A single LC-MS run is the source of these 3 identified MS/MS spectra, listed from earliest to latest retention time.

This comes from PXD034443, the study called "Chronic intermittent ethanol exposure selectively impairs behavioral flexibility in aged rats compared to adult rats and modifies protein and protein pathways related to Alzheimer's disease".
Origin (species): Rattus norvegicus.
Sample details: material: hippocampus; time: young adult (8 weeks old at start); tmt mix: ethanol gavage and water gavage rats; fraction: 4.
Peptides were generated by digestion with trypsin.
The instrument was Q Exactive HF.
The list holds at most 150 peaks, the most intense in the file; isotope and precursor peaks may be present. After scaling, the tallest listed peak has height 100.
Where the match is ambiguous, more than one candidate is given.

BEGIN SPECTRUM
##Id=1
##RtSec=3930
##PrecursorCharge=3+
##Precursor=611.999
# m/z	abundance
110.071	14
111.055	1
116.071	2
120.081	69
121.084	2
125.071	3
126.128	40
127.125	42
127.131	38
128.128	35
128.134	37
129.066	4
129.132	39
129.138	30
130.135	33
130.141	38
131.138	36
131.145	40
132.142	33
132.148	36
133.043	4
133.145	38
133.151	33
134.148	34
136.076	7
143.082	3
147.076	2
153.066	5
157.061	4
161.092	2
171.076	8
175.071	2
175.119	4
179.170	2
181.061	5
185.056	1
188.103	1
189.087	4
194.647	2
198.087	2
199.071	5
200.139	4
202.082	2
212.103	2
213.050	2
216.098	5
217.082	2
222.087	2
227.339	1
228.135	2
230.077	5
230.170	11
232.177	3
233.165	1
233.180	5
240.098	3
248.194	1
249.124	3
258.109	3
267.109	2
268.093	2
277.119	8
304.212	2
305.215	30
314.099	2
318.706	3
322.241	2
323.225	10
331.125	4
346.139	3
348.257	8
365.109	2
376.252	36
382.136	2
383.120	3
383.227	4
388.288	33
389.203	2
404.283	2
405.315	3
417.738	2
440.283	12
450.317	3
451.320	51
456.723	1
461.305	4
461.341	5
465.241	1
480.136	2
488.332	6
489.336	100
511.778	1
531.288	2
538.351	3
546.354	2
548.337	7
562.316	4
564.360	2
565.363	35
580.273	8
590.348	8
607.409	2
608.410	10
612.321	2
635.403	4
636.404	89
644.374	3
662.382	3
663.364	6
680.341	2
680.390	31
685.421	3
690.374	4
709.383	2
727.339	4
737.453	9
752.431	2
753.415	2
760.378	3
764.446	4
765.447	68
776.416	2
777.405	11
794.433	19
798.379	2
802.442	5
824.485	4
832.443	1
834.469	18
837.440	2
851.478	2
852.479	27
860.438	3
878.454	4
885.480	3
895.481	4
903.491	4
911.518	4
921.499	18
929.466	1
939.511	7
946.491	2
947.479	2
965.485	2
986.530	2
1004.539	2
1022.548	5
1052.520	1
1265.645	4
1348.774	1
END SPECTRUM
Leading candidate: (+304.21)-ALFESSTNN(+0.98)NK(+304.21)
Match probability: 98%
Lower-ranked matches: none
Assignments: 489.336 is b2; 636.404 is b3; 120.081 is Imm-F; 765.447 is b4; 451.320 is y1; 127.125 is tag reporter; 131.145 is tag reporter; 126.128 is tag reporter; 129.132 is tag reporter; 133.145 is tag reporter; 130.141 is tag reporter; 127.131 is tag reporter; 128.134 is tag reporter; 132.148 is tag reporter; 376.252 is b1; 131.138 is tag reporter; 128.128 is tag reporter; 565.363 is y2; 134.148 is tag reporter; 132.142 is tag reporter; 130.135 is tag reporter; 133.151 is tag reporter; 680.390 is y3; 129.138 is tag reporter; 305.215 is intact tag; 852.479 is b5; 794.433 is y4; 921.499 is b6-H2O; 834.469 is b5-H2O; 777.405 is y4-NH3; 608.410 is a3; 737.453 is a4; 277.119 is int. FE; 171.076 is int. ST-H2O; 348.257 is a1; 939.511 is b6; 548.337 is y2-NH3; 663.364 is y3-NH3; 230.077 is int. NN(+0.98); 199.071 is int. ES-H2O; 216.098 is int. TN; 1022.548 is b7-H2O; 461.341 is a2; 878.454 is y5-NH3; 824.485 is a5; 895.481 is y5; 911.518 is a6; 157.061 is int. SS-H2O; 331.125 is int. TNN(+0.98); 189.087 is int. ST; 662.382 is y3-H2O; 249.124 is int. FE-CO; 121.084 is Imm-F isotope; 161.092 is int. ST-CO; 175.071 is int. SS; 202.082 is int. NN(+0.98)-CO; 389.203 is y4-NH3²⁺; 217.082 is int. ES; 198.087 is int. TN-H2O; 147.076 is int. SS-CO; 965.485 is y6-NH3; 1052.520 is y7-NH3; 188.103 is int. TN-CO

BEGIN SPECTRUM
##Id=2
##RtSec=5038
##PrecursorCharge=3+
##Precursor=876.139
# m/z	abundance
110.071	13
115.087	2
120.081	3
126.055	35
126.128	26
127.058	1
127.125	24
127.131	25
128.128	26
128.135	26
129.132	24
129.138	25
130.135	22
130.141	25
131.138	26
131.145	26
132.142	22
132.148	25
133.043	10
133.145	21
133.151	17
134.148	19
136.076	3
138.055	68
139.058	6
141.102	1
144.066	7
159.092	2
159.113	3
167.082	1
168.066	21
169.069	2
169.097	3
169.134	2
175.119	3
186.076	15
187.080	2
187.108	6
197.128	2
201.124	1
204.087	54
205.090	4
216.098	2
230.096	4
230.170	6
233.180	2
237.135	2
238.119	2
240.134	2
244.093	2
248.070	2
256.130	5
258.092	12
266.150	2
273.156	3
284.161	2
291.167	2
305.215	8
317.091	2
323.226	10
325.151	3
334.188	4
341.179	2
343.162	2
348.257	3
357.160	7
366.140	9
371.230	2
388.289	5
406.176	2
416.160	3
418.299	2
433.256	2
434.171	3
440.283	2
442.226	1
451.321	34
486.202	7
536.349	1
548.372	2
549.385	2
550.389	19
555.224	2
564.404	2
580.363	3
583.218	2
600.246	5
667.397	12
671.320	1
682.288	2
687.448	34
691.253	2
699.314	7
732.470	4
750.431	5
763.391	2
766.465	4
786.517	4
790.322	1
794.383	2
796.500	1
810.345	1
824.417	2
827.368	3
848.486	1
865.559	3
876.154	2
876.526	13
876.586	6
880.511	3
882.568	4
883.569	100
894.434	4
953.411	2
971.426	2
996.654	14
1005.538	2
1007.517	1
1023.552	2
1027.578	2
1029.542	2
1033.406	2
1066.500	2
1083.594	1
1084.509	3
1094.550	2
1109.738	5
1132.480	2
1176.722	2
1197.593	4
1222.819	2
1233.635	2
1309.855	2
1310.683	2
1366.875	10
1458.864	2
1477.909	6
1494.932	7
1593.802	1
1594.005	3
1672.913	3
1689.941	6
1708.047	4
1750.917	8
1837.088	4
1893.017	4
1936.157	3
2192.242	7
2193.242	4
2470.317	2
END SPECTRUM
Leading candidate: VSSC(+57.02)PC(+57.02)VENVQGSLLIPVHVK(+304.21)
Match probability: 99%
Lower-ranked matches: none
Assignments: 883.569 is y5; 687.448 is y3; 451.321 is y1; 128.128 is tag reporter; 131.138 is tag reporter; 126.128 is tag reporter; 128.135 is tag reporter; 131.145 is tag reporter; 129.138 is tag reporter; 130.141 is tag reporter; 132.148 is tag reporter; 127.131 is tag reporter; 129.132 is tag reporter; 127.125 is tag reporter; 132.142 is tag reporter; 130.135 is tag reporter; 133.145 is tag reporter; 134.148 is tag reporter; 550.389 is y2; 133.151 is tag reporter; 996.654 is y6; 110.071 is Imm-H; 258.092 is int. C(+57.02)P; 133.043 is Imm-C(cam); 1366.875 is y10; 305.215 is intact tag; 357.160 is int. PC(+57.02)V; 1494.932 is y11; 699.314 is int. PC(+57.02)VENV; 486.202 is int. PC(+57.02)VE; 1477.909 is y11-NH3; 187.108 is b2; 600.246 is int. PC(+57.02)VEN; 1109.738 is y7; 256.130 is b3-H2O; 1837.088 is y14; 230.096 is int. C(+57.02)P-CO; 786.517 is y4; 1708.047 is y13; 334.188 is int. PVH; 1936.157 is y15; 416.160 is b4-H2O; 169.097 is b2-H2O; 434.171 is b4; 159.113 is a2; 1594.005 is y12; 325.151 is int. VEN-H2O; 248.070 is int. SC(+57.02); 169.134 is int. PV-CO; 433.256 is int. PVHV; 197.128 is int. PV; 237.135 is int. VH; 1309.855 is y9; 371.230 is int. GSLL; 1132.480 is b10; 1222.819 is y8; 343.162 is int. VEN; 691.253 is b6; 244.093 is int. EN; 406.176 is a4; 1033.406 is b9; 216.098 is int. EN-CO; 790.322 is b7; 201.124 is int. SL

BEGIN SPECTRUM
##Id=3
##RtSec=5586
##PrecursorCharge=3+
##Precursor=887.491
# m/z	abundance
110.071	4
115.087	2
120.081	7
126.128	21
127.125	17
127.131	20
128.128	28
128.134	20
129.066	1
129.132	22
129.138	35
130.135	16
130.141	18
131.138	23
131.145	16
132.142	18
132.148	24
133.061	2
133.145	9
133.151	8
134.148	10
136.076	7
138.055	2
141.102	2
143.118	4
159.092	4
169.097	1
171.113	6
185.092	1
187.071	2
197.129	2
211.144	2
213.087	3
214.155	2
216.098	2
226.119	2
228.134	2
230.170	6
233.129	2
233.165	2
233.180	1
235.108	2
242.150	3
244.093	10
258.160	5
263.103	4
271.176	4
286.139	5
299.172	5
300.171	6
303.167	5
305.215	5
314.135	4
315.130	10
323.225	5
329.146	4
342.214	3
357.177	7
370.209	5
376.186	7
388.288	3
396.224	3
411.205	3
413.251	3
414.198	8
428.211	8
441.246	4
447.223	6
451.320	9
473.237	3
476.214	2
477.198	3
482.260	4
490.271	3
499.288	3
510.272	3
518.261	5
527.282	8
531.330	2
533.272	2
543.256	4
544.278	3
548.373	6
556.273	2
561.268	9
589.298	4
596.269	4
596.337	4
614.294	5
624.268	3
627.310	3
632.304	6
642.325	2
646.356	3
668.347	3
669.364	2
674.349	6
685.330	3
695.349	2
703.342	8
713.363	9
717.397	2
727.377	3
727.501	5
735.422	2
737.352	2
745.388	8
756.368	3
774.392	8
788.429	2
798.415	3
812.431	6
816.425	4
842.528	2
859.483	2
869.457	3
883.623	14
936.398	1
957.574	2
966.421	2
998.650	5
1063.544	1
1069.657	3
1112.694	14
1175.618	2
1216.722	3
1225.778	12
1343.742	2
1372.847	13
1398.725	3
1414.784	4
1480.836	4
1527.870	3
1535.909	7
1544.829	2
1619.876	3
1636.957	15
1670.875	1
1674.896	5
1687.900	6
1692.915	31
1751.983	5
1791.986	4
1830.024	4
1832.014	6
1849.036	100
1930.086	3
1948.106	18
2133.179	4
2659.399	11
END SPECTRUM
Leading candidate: VADQLWVPDTYFLNDK(+304.21)K(+304.21)
Match probability: 99%
Lower-ranked matches: none
Assignments: 1849.036 is y10; 129.138 is tag reporter; 128.128 is tag reporter; 132.148 is tag reporter; 131.138 is tag reporter; 129.132 is tag reporter; 126.128 is tag reporter; 127.131 is tag reporter; 128.134 is tag reporter; 132.142 is tag reporter; 1948.106 is y11; 130.141 is tag reporter; 127.125 is tag reporter; 131.145 is tag reporter; 130.135 is tag reporter; 1636.957 is y8; 883.623 is y2; 1112.694 is y4; 1372.847 is y6; 1225.778 is y5; 315.130 is int. ADQ; 244.093 is int. DQ; 134.148 is tag reporter; 451.320 is y1; 713.363 is b6; 133.145 is tag reporter; 414.198 is b4; 133.151 is tag reporter; 428.211 is int. ADQL; 527.282 is b5; 1535.909 is y7; 357.177 is int. DQL; 120.081 is Imm-F; 136.076 is Imm-Y; 171.113 is b2; 1832.014 is y10-NH3; 300.171 is int. LW; 812.431 is b7; 998.650 is y3; 286.139 is b3; 1751.983 is y9; 305.215 is intact tag; 159.092 is Imm-W; 314.135 is int. PDT; 143.118 is a2; 543.256 is int. DQLW; 499.288 is a5; 242.150 is int. QL; 624.268 is int. PDTYF; 1930.086 is y11-H2O; 477.198 is int. PDTY; 213.087 is int. PD; 695.349 is b6-H2O; 214.155 is int. QL-CO; 187.071 is int. AD; 228.134 is int. LN; 216.098 is int. DQ-CO; 737.352 is int. PDTYFL; 197.129 is int. VP; 185.092 is int. PD-CO